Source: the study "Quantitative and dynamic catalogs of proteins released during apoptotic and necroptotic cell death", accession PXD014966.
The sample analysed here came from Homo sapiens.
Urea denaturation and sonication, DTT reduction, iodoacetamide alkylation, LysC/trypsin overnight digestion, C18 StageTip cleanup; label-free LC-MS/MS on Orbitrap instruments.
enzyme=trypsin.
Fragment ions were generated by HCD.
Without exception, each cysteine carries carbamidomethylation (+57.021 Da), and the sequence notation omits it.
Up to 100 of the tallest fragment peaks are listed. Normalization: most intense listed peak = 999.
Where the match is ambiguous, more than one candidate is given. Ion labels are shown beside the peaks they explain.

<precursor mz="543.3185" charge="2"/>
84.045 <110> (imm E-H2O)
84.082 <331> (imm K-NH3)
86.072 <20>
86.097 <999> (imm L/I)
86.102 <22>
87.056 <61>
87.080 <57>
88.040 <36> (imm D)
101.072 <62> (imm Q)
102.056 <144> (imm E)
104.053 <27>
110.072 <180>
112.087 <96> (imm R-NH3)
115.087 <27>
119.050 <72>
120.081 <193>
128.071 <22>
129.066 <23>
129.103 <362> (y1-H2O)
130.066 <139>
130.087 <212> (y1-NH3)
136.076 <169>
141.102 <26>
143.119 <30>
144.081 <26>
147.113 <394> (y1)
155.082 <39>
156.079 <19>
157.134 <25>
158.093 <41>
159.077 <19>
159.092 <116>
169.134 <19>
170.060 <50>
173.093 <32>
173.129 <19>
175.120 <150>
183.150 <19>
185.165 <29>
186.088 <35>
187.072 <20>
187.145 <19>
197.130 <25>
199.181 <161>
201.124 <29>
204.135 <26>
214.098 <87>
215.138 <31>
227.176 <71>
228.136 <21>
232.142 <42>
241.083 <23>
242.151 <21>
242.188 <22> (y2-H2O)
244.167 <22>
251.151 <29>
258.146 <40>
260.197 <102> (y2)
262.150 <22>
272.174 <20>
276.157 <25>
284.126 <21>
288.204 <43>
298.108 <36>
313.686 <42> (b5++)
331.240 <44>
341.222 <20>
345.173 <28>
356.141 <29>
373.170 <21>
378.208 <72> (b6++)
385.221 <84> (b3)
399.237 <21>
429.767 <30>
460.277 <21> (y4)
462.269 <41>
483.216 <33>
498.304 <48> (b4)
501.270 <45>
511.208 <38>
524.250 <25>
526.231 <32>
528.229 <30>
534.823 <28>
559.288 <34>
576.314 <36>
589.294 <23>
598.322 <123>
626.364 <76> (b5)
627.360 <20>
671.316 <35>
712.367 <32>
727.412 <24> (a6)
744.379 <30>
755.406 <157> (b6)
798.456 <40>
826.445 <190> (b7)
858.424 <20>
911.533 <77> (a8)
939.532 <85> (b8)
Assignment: RLDIQEALK (firm, 99%)
Chemical formula: C47H84N14O15; Precursor error: -1.5 ppm; Intensity explained: 52%; Bonds covered: 6 of 8; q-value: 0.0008; Organism: Homo sapiens; Precursor neutral mass: 1084.622 Da